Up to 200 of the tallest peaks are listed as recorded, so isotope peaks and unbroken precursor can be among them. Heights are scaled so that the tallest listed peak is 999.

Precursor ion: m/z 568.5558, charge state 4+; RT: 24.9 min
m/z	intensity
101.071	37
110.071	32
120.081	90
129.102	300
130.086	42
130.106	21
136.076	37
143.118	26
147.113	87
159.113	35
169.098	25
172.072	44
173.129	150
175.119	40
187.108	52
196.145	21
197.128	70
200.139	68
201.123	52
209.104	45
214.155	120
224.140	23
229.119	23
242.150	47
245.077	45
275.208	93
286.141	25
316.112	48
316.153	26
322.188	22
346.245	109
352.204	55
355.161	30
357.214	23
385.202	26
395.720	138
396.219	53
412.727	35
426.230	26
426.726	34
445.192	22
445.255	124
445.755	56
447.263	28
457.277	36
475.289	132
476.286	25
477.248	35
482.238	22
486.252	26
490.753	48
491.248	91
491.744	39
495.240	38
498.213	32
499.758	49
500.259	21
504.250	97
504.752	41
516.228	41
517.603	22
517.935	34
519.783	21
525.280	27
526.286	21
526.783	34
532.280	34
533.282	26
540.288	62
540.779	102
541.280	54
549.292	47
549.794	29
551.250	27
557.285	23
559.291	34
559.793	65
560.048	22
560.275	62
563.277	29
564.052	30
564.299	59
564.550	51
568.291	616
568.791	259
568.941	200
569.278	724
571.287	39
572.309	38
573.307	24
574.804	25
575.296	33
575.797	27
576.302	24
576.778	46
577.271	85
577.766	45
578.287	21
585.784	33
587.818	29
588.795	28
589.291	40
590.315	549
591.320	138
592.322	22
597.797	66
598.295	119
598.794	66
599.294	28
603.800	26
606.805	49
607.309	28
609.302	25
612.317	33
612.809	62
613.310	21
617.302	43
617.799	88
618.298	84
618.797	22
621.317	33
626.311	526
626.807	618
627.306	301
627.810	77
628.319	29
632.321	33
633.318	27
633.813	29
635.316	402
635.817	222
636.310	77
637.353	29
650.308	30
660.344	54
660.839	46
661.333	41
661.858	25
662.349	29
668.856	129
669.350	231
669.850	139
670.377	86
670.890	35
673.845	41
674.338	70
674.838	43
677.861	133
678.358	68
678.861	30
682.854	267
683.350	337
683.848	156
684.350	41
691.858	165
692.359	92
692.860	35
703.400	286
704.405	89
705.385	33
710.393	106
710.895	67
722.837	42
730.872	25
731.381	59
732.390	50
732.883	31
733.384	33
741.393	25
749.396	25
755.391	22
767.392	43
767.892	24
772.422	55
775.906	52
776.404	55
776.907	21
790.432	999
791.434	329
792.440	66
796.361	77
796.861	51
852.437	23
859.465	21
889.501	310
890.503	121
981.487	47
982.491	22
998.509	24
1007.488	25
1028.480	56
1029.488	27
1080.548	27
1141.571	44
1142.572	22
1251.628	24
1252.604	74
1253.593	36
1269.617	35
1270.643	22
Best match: QLTKHNFEVDGIVSIDEAKK, 0.99
Modified residues: none
Chemical formula: C100H163N27O33
Error: +1.5 ppm
Explained intensity: 61%
Bonds covered: 13 of 19
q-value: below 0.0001
Protein match: Dipeptidyl-peptidase IV (Celly_3275, F0RF75)
Species: Cellulophaga lytica
Measured neutral mass: 2270.194 Da
Peak identities:
101.071,a1
110.071,immonium H
120.081,immonium F
129.102,y1-H2O
130.086,y1-NH3
130.106,y1-H2O isotope
147.113,y1
159.113,int(VS-CO)
169.098,int(VS-H2O)
173.129,int(SI-CO)
187.108,int(VS)
200.139,int(AK)
201.123,int(SI)
214.155,a2
224.140,b2-H2O
229.119,int(EV)
242.150,b2
245.077,int(DE)
275.208,y2
286.141,int(DGI)
316.112,int(DEA)
316.153,int(SID)
346.245,y3
352.204,y6++
357.214,int(GIVS)
395.720,y7++
396.219,y7++ isotope
426.230,b7-H2O++
426.726,b7-NH3++
445.192,int(SIDE)
445.255,y8++
445.755,y8++ isotope
457.277,y4-H2O
475.289,y4
490.753,b8-H2O++
491.248,b8-NH3++
499.758,b8++
500.259,b8++ isotope
540.288,b9-H2O++
540.779,b9-NH3++
541.280,b9-NH3++ isotope
549.292,b9++
549.794,b9++ isotope
564.052,p-H2O++++
564.299,p-NH3++++
564.550,p-NH3++++ isotope
572.309,y5-H2O
573.307,y5-H2O isotope
587.818,y11++
590.315,y5
591.320,y5 isotope
592.322,y5 2nd isotope
597.797,b10-H2O++
598.295,b10-NH3++
598.794,b10-NH3++ isotope
599.294,b10-NH3++ 2nd isotope
606.805,b10++
607.309,b10++ isotope
626.311,b11-H2O++
626.807,b11-NH3++
627.306,b11-NH3++ isotope
627.810,b11-NH3++ 2nd isotope
635.316,b11++
635.817,b11++ isotope
637.353,y12++
682.854,b12-H2O++
683.350,b12-NH3++
683.848,b12-NH3++ isotope
684.350,b12-NH3++ 2nd isotope
691.858,b12++
692.359,b12++ isotope
692.860,b12++ 2nd isotope
703.400,y6
704.405,y6 isotope
741.393,b13++
772.422,y7-H2O
775.906,b14-H2O++
776.404,b14-H2O++ isotope
776.907,b14-H2O++ 2nd isotope
790.432,y7
791.434,y7 isotope
792.440,y7 2nd isotope
852.437,b7-NH3
889.501,y8
890.503,y8 isotope
981.487,b8-NH3
982.491,b8-NH3 isotope
998.509,b8
1080.548,b9-NH3
1252.604,b11-NH3
1269.617,b11

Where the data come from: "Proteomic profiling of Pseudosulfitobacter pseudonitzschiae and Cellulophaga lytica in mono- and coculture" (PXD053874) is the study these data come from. Species listed for the study: Cellulophaga lytica and Pseudosulfitobacter pseudonitzschiae. Cells harvested from RMAR agar plates, lysed in SDS/DTT buffer by sonication, digested using protein aggregation capture on microparticles; nano-LC (nLC1000) Orbitrap Exploris 480 data-dependent MS/MS, label-free quantification with MaxQuant. Sample details: material: cells from agar colonies; medium: RMAR agar (1.2% agar). Peptides were generated by digestion with trypsin. Acquisition: HCD on Orbitrap Exploris 480.